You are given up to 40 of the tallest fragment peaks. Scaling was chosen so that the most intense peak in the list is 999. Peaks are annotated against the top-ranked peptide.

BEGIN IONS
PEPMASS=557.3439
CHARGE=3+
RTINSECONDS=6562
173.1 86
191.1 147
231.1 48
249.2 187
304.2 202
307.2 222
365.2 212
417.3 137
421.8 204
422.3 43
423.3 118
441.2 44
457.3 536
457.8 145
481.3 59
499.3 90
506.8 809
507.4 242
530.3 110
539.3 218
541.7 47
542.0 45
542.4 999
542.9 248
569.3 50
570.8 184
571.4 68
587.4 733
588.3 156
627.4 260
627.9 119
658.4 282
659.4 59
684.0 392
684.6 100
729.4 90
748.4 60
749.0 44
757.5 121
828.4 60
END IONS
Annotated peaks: 542.4 = b8 2+, 506.8 = b7 2+, 587.4 = y5, 457.3 = b6 2+, 684.0 = b11 2+, 658.4 = y6, 627.4 = b10 2+, 365.2 = b4 2+, 421.8 = b5 2+, 304.2 = y2, 570.8 = b9 2+, 588.3 = y5 isotope, 417.3 = y3, 757.5 = y7, 530.3 = y4, 729.4 = b4, 748.4 = b12 2+, 828.4 = y8, 659.4 = y6 isotope, 569.3 = y5-H2O
Putative IDs:
- (+304.21)-VPDLLAVAGLLER (very high)
PTMs: a TMTpro tag on the N-terminus
Error: -0.0 ppm
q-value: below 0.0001
Source protein: D-inositol 3-phosphate glycosyltransferase (KY5_5286, A0A291QFP8)
Protein positions: 172-184
Protein's organism: Streptomyces formicae
Measured neutral mass: 1669.010 Da
Order taken from the database: V1-L4

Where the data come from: Organism(s): Streptomyces formicae. Recorded for this sample: material: whole-cell biomass; medium: SFM agar; time: 5 days growth. Protein digestion was performed with trypsin. Instrument = Orbitrap Eclipse; fragmentation = CID. Fragment tolerance: 0.5 m/z.